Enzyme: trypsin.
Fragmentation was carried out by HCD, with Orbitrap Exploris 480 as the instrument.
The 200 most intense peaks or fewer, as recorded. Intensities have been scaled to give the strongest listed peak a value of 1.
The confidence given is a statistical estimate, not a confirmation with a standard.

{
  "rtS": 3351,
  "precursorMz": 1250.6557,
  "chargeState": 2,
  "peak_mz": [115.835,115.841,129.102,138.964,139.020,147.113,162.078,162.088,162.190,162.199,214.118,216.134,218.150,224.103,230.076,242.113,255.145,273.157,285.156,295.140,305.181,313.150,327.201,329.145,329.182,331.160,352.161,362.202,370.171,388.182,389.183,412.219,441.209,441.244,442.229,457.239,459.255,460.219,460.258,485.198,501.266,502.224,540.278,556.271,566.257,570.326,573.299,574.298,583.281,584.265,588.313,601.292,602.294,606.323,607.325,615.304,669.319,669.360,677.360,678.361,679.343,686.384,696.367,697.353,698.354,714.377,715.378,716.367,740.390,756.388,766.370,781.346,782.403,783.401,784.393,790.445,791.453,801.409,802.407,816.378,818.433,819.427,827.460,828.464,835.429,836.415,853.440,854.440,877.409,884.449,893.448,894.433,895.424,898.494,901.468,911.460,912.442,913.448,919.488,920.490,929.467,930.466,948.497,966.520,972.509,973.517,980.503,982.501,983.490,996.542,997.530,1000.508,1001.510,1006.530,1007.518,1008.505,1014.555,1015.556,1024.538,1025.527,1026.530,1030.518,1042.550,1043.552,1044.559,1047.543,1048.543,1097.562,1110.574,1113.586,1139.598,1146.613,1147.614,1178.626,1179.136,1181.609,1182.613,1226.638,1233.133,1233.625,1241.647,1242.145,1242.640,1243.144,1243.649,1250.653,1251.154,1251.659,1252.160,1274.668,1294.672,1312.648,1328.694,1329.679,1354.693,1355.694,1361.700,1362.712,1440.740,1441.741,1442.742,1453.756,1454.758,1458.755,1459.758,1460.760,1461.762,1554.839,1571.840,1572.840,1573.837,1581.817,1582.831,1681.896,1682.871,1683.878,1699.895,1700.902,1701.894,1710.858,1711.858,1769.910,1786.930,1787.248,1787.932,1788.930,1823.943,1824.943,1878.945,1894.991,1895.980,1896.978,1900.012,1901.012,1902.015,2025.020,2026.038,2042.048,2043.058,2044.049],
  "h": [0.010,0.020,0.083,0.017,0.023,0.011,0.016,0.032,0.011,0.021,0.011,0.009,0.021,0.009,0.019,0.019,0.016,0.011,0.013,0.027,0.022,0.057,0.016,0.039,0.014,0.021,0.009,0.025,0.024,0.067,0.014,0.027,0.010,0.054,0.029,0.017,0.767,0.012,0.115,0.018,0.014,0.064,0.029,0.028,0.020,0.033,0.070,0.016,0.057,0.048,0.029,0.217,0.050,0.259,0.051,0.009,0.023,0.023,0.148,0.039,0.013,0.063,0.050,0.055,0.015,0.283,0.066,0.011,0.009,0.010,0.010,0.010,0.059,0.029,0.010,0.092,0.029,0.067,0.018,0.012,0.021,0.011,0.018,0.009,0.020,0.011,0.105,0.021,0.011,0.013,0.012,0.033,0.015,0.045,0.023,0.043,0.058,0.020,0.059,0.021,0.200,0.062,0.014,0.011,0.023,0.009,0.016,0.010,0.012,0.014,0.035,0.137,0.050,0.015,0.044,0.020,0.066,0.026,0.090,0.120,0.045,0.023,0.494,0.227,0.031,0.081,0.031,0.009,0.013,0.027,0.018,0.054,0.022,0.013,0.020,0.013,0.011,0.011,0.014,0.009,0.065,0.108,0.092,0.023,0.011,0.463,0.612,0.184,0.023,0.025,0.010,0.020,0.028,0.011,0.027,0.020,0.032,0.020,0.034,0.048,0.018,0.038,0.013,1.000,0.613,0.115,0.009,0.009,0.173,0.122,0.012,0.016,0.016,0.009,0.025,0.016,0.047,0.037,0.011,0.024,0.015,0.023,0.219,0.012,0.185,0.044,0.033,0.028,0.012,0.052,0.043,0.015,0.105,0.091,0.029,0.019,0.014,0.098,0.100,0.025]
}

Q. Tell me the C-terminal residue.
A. Residue: lysine (K).

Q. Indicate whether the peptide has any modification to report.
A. Negative.

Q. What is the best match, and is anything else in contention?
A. GSKDNVISQIPSQVQELAFPGSAK
Assignment confidence: very strong

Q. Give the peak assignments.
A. y14 = 1458.76; y5 = 459.26; y14 M+1 = 1459.76; p^2 M+1 = 1251.15; b10 = 1042.55; p^2 = 1250.65; b7 = 714.38; y6 = 606.32; b10 M+1 = 1043.55; y17 = 1786.93; b6 = 601.29; b9 = 929.47; y17 M+1 = 1787.93; p^2 M+2 = 1251.66; y15 = 1571.84; y7 = 677.36; y15 M+1 = 1572.84; b10-NH3 = 1025.53; y14 M+2 = 1460.76; y5 M+1 = 460.26; p-H2O^2 M+1 = 1242.15; y18 = 1900.01; b19 M+1 = 2043.06; b19 = 2042.05; p-H2O^2 M+2 = 1242.64; y8 = 790.45; y18 M+1 = 1901.01; b10-H2O = 1024.54; y1-H2O = 129.10; y10 = 1047.54; a6 = 573.30; b4 = 388.18; b8 = 801.41; b7 M+1 = 715.38; a10 = 1014.56; p-H2O^2 = 1241.65; b5 = 502.22; a7 = 686.38; b9 M+1 = 930.47; b15-H2O^2 = 782.40; y9 = 919.49; b9-NH3 = 912.44; b6-H2O = 583.28; PSQ internal = 313.15; b7-NH3 = 697.35; y11 = 1146.61; y5-H2O = 441.24; b18 = 1894.99; y6 M+1 = 607.33; b6 M+1 = 602.29; b7-H2O = 696.37; b6-NH3 = 584.27; y14-NH3 = 1441.74; y16 = 1699.90; b10-NH3 M+1 = 1026.53; y17 M+2 = 1788.93; b18 M+1 = 1895.98; b9-H2O = 911.46; y7 M+1 = 678.36; DNV internal = 329.15; b14 = 1453.76; y16 M+1 = 1700.90; y14-H2O = 1440.74; b17 = 1823.94; y13 = 1361.70; y10 M+1 = 1048.54; b10 M+2 = 1044.56; y5-NH3 = 442.23; y8 M+1 = 791.45; y6-H2O = 588.31; PSQVQ internal = 540.28; y18 M+2 = 1902.02; b17 M+1 = 1824.94; PSQ-H2O internal = 295.14; b13 = 1354.69; PSQV internal = 412.22; a10 M+1 = 1015.56; y16-NH3 = 1682.87; y12 = 1274.67; b19 M+2 = 2044.05; y4 = 362.20; b4-H2O = 370.17; b16 = 1710.86; y9-H2O = 901.47; p-H2O^2 M+3 = 1243.14; y10-NH3 = 1030.52; p^2 M+3 = 1252.16; PSQVQE internal = 669.32; y17-NH3 = 1769.91; y3 = 305.18; y11 M+1 = 1147.61; y9 M+1 = 920.49; SKD internal = 331.16; y2 = 218.15; b9-NH3 M+1 = 913.45; b13 M+1 = 1355.69; y22^2 M+1 = 1179.14; y13 M+1 = 1362.71; b19-NH3 = 2025.02; DN internal = 230.08; PGS internal = 242.11; b8 M+1 = 802.41; b11 = 1139.60; y14-NH3 M+1 = 1442.74; b5-NH3 = 485.20; KDNV internal = 457.24; a6 M+1 = 574.30; NVI internal = 327.20; b15 = 1581.82; b3-H2O = 255.15; b15 M+1 = 1582.83; y16-NH3 M+1 = 1683.88; b16 M+1 = 1711.86; b7-NH3 M+1 = 698.35; b18 M+2 = 1896.98; FPGS internal = 389.18; ISQ internal = 329.18; b19-NH3 M+1 = 2026.04; y22^2 = 1178.63; b14 M+1 = 1454.76; y15 M+2 = 1573.84; y16 M+2 = 1701.89; b12 = 1226.64; NV internal = 214.12; b3 = 273.16; y1 = 147.11; y16-H2O = 1681.90; SK internal = 216.13; PGS-H2O internal = 224.10; y14 M+3 = 1461.76

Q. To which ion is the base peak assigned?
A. m/z 1458.755, ion y14, the last 14 residues (PSQVQELAFPGSAK), charge 1+.

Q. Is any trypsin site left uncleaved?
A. Missed sites: 1, after K3.